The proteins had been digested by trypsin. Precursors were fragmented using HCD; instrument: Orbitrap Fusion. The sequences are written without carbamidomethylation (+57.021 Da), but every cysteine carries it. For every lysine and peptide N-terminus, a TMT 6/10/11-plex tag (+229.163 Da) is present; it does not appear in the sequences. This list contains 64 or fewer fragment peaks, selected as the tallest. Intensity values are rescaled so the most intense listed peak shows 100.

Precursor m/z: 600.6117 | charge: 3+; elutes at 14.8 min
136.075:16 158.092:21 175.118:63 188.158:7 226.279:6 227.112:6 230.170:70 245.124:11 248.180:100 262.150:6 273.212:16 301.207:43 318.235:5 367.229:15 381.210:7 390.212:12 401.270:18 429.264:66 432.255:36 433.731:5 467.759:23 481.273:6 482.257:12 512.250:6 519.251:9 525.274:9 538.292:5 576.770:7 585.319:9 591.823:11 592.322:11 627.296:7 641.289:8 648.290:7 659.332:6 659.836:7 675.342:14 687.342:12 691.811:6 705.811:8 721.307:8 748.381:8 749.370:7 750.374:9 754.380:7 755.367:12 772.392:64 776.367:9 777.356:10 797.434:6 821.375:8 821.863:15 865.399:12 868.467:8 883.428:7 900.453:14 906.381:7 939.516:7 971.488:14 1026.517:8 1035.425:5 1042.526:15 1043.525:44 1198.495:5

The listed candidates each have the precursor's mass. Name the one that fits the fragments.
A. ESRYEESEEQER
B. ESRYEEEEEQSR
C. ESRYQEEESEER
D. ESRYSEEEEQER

Selected: B, ESRYEEEEEQSR.

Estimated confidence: 99%
Assignments:
- Imm-Y, 136.075
- y1-NH3, 158.092
- y1, 175.118
- tag ion, 230.170
- y2-NH3, 245.124
- y2, 262.150
- y3, 390.212
- b6++, 512.250
- y4, 519.251
- b7++, 576.770
- b3-NH3, 585.319
- b8++, 641.289
- y5, 648.290
- b9++, 705.811
- y11++, 721.307
- b4-NH3, 748.381
- y7, 906.381
- y8, 1035.425
- y9, 1198.495